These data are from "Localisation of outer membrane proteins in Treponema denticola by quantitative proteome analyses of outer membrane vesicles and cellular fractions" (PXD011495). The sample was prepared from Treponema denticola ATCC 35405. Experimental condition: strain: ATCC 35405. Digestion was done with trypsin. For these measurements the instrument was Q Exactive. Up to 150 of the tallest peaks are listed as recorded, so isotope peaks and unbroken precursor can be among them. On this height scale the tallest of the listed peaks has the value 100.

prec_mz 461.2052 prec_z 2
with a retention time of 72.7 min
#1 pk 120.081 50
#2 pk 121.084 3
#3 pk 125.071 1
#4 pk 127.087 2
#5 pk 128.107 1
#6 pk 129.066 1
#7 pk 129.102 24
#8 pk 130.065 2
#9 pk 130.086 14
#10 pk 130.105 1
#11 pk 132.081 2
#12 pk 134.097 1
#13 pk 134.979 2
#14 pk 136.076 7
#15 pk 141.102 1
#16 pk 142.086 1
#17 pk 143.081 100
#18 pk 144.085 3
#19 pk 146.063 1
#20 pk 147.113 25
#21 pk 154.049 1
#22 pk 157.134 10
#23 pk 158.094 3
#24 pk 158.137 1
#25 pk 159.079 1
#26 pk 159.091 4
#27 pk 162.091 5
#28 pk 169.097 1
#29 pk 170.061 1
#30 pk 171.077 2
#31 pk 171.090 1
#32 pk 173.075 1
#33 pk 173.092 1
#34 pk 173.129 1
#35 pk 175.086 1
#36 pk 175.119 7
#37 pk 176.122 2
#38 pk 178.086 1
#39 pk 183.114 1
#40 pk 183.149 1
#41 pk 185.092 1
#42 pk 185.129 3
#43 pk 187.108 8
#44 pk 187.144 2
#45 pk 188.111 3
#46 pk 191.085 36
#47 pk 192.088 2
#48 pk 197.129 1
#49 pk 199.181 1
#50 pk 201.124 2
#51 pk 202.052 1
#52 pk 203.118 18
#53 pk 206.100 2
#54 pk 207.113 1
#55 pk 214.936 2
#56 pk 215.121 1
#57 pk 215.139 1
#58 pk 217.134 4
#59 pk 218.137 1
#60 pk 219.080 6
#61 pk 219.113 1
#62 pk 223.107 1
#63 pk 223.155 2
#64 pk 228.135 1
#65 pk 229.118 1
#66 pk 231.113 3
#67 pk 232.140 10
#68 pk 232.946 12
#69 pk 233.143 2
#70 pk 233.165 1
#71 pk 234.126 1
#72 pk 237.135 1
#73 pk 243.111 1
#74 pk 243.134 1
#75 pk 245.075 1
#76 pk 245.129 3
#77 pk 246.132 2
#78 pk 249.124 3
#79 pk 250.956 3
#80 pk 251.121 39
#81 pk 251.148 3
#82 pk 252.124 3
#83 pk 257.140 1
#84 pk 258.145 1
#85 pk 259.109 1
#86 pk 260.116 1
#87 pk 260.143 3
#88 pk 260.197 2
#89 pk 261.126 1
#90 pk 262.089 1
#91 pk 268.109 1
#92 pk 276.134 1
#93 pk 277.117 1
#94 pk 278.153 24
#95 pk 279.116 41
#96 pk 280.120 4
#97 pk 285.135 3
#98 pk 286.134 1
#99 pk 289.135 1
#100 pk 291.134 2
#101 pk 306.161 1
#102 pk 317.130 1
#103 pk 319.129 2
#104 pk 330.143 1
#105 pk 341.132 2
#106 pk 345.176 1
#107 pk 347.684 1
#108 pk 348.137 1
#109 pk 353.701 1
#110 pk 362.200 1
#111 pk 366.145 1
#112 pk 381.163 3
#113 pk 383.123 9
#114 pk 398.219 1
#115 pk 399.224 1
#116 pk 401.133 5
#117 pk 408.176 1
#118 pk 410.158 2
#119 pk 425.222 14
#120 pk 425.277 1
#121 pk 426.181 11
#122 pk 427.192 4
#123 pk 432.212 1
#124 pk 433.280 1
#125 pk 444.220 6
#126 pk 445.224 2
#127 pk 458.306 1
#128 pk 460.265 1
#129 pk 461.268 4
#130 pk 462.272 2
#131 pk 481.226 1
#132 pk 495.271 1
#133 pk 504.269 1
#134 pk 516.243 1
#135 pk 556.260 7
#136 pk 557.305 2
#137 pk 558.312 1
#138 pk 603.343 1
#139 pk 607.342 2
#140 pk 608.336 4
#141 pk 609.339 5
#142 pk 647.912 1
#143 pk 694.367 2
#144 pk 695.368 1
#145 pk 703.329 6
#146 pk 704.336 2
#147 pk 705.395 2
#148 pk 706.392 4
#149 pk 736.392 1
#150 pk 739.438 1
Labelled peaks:
- 147.113: y1 +K
- 278.153: y2 +M
- 425.222: y3 +F
- 556.260: y4 +M
- 703.329: y5 +F
- 219.080: b2 +SM
- 366.145: b3 +F
- 129.102: y1-H2O
- 130.086: y1-NH3
- 260.143: y2-H2O
- 261.126: y2-NH3
- 348.137: b3-H2O
- 191.085: a2
- 410.158: MFM internal
- 426.181: FMF internal
- 120.081: F immonium
- 121.084: F immonium+i
- 130.105: y1-H2O+i
- 192.088: a2+i
- 704.336: y5+i
Peptide: SMFMFMK, 0.99
Modifications: none
Mass error: +0.0 ppm
Share of listed intensity explained: 35%
Backbone bonds with an ion: 5 of 6
Protein: Membrane protein, putative (TDE_0815, Q73PI4)
Taxon: Treponema denticola